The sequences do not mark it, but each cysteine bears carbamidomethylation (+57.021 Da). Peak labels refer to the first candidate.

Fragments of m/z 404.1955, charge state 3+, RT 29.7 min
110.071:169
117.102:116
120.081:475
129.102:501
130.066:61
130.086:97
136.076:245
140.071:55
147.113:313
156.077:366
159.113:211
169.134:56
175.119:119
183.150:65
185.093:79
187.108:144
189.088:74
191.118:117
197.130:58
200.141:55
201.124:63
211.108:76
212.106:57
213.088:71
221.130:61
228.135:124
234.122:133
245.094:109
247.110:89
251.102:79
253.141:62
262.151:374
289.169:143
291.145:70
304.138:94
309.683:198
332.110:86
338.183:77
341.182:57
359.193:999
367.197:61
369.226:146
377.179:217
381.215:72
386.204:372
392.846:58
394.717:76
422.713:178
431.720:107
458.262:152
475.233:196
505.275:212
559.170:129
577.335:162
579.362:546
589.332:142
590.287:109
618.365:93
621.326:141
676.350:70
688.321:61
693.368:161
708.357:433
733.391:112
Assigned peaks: 120.08 Imm-F | 175.12 y1 | 234.12 a2 | 245.09 b2-NH3 | 253.14 y4++ | 262.15 y2 | 309.68 y5++ | 332.11 int(SED) | 367.20 y6++ | 377.18 y3 | 422.71 y7-H2O++ | 431.72 y7++ | 475.23 y8++ | 505.28 y4 | 618.37 y5 | 733.39 y6
Candidate peptides:
1. NFSEDIKDSR | 99%
Mods: none
Formula: C50H79N15O20
Matched intensity: 26%
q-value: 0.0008
Protein match: Plastin-1 isoform X1 (pls1, A0AC58GG63)
Taxon: Danio rerio
Residues the ladder does not order: N1-F2

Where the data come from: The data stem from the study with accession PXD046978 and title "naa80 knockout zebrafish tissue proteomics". The sample was prepared from Danio rerio. Experimental condition: material: gut; genotype: wild type. Digestion: trypsin. The fragmentation method was HCD, and the measurements were made on Orbitrap Exploris 480.